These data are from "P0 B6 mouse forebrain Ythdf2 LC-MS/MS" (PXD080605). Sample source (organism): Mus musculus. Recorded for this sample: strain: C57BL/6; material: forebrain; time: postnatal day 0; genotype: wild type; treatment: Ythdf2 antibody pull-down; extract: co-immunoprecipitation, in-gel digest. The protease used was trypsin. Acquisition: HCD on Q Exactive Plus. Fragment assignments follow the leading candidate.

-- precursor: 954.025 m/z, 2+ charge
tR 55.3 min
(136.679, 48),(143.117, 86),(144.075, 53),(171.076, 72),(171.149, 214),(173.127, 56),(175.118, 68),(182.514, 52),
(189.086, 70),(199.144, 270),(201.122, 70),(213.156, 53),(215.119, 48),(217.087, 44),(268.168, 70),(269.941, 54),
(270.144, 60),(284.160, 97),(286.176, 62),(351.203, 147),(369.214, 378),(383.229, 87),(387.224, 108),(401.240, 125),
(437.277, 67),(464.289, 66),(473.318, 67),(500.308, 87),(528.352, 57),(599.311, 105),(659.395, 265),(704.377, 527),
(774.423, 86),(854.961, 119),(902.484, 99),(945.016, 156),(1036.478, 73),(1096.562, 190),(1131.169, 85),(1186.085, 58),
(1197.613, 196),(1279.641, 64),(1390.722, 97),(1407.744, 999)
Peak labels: 473.318 = y4, 659.395 = y5, 774.423 = y6, 902.484 = y7, 1096.562 = y8, 1197.613 = y9, 599.311 = y9^2, 1407.744 = y11, 704.377 = y11^2, 854.961 = y14^2, 199.144 = b2, 286.176 = b3, 387.224 = b4, 500.308 = b5, 1390.722 = y11-NH3, 268.168 = b3-H2O, 369.214 = b4-H2O, 171.149 = a2, 945.016 = prec-H2O^2, 171.076 = int(ST-H2O), 189.086 = int(ST), 401.240 = int(VSTL)
Matches: {"VVSTLPITH(cam)QDWLRGK": "90%"}
Elemental formula: C86H139N25O24
Theoretical neutral mass: 1906.0425 Da
Bond coverage: 10 of 15
Observed mass: 1906.035 Da
Residues whose order the peaks leave open: P6-I7, L13-K16